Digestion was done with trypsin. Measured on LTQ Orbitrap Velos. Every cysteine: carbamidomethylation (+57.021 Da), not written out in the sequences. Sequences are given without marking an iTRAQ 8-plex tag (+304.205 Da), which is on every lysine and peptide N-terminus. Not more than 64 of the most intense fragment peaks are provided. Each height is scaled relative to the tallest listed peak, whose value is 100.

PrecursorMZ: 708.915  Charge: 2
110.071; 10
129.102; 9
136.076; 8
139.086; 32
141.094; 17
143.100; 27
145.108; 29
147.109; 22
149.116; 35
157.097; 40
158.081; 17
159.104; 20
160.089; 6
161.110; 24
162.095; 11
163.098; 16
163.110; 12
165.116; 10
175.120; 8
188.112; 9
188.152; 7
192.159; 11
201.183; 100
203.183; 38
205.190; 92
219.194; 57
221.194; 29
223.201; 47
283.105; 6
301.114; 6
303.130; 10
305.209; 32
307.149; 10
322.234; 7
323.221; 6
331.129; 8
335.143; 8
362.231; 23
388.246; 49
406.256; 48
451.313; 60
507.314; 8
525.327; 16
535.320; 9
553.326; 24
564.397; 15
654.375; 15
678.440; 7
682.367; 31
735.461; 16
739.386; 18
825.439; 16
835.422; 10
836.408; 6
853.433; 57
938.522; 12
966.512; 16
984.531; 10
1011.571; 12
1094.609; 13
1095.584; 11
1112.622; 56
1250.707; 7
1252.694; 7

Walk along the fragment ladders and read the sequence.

Neutral mass 1415.815 Da (precursor m/z 708.915, 2+).

y ladder, starting at 19.018 for water plus a proton, read from the C-terminus:
y1 451.313: +432.295 = K(+304.21)
y2 564.397: +113.084 = L/I
y3 678.440: +114.043 = N
y4 735.461: +57.021 = G
y6 1011.571: +276.110 = a gap, perhaps E + F
The last y ion falls 405.25 short of MH+, which corresponds to T with the terminal +304.21

Here is the b series, read from the N-terminus and starting from a proton (1.007):
b1 406.256: +405.249 = T with the terminal +304.21
b2 553.326: +147.070 = F
b3 682.367: +129.041 = E
b4 739.386: +57.019 = G
b5 853.433: +114.047 = N
b6 966.512: +113.079 = L/I
From the end of the b ladder to the whole peptide (MH+, less water): 432.30 = K(+304.21)

So the match is TFEGNLK, and its mass works out to 1415.823 Da. The steps do not tell L from I, so the letters chosen there are not shown by the ladders.

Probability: 0.99
Labelled peaks:
451.31,y_1
564.40,y_2
678.44,y_3
735.46,y_4
1011.57,y_6
406.26,b_1
553.33,b_2
682.37,b_3
739.39,b_4
853.43,b_5
966.51,b_6
535.32,b_2-H2O
835.42,b_5-H2O
836.41,b_5-NH3
525.33,a_2
654.38,a_3
825.44,a_5
938.52,a_6
301.11,internal EGN
305.21,tag ion